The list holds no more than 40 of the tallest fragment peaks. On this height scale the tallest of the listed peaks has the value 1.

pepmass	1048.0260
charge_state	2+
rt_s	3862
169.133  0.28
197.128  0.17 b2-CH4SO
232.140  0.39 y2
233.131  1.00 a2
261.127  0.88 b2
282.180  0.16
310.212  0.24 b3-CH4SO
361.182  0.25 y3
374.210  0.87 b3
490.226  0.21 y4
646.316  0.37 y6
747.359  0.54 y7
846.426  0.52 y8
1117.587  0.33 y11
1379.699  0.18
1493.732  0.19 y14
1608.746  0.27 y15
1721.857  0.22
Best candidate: M(+15.99)ILLDDNFASIVTGVEEGR (confident)
Chemical formula: C90H147N23O32S
Mass error: +3.4 ppm
Bonds covered: 11 of 18
Precursor neutral mass: 2094.037 Da
Termini: one end was not made by the enzyme

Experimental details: Derived from Mus musculus. Conditions of this sample: material: kidney mitochondrial membranes; genotype: Ndufs4 knockout (-/-); health: Leigh syndrome model; time: age 4-5 weeks. Protease: trypsin. Acquired on Q Exactive HF with HCD.